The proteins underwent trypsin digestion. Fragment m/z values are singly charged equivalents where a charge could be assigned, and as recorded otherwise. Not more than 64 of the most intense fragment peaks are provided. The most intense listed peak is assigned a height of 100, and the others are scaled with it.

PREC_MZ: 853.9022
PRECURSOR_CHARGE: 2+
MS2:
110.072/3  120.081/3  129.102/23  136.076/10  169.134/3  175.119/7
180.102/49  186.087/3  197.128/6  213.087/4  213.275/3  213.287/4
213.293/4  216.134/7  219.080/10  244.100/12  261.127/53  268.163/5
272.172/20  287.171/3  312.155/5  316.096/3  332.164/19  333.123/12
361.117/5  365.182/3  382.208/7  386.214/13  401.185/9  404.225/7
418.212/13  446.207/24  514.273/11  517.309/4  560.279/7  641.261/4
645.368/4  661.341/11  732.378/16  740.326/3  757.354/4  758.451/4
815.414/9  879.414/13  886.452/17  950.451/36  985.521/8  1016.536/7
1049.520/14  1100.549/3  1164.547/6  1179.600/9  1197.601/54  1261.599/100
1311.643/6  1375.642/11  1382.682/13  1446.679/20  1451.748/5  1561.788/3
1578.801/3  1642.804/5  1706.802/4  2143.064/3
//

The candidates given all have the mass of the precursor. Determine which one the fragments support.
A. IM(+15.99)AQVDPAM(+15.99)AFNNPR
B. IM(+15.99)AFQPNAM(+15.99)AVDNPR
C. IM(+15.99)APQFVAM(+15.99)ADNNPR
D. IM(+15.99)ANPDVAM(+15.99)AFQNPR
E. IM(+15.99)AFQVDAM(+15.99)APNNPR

Option D: IM(+15.99)ANPDVAM(+15.99)AFQNPR.

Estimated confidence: 99%
Annotated peaks: 1261.599 y11, 1197.601 y11-CH4SO, 261.127 b2, 950.451 y8, 446.207 b4, 1446.679 y13, 272.172 y2, 332.164 b3, 886.452 y8-CH4SO, 732.378 y6, 1049.520 y9, 386.214 y3, 879.414 y7, 1382.682 y13-CH4SO, 418.212 a4, 333.123 internal-M(+15.99)AN, 1375.642 y12, 661.341 y5, 514.273 y4, 219.080 internal-M(+15.99)A, 815.414 y7-CH4SO, 985.521 y9-CH4SO, 382.208 b4-CH4SO, 175.119 y1, 197.128 b2-CH4SO, 1311.643 y12-CH4SO, 1164.547 y10, 312.155 internal-PDV, 268.163 b3-CH4SO, 641.261 b6-NH3, 213.087 internal-PD, 757.354 b7, 1706.802 precursor, 120.081 immonium F, 1100.549 y10-CH4SO, 740.326 b7-NH3, 186.087 internal-AN